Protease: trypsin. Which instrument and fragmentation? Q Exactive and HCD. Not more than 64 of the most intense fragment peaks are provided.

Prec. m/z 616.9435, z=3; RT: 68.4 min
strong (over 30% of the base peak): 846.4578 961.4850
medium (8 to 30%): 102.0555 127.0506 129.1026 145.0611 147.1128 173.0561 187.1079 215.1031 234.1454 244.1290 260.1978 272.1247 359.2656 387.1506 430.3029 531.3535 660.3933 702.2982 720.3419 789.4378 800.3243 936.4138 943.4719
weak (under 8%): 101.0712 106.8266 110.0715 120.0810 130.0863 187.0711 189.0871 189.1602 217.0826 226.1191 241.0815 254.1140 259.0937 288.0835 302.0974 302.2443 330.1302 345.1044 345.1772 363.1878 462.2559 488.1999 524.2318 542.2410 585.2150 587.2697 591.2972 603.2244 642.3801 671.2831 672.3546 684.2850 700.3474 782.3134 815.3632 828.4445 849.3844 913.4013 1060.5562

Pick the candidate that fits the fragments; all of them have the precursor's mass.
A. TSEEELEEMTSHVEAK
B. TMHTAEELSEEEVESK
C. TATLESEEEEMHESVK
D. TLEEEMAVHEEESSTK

Candidate B: TMHTAEELSEEEVESK. The matched b and y ions number 3 for A, 12 for B, 2 for C and 1 for D.

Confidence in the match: confident, 99%
Peak labels: 102.0555 (E immonium) | 110.0715 (H immonium) | 129.1026 (y1-18) | 130.0863 (y1-17) | 147.1128 (y1) | 234.1454 (y2) | 345.1772 (y3-18) | 363.1878 (y3) | 462.2559 (y4) | 524.2318 (b5-18) | 542.2410 (b5) | 591.2972 (y5) | 671.2831 (b6) | 720.3419 (y6) | 782.3134 (b7-18) | 800.3243 (b7) | 849.3844 (y7) | 913.4013 (b8) | 936.4138 (y8)
Probably co-isolated: GDVDGEETAVLK [z=2] - 173.0561 (b2) | 260.1978 (y2) | 272.1247 (b3) | 359.2656 (y3) | 387.1506 (b4) | 430.3029 (y4) | 531.3535 (y5) | 660.3933 (y6) | 789.4378 (y7) | 846.4578 (y8) | 961.4850 (y9) | 1060.5562 (y10)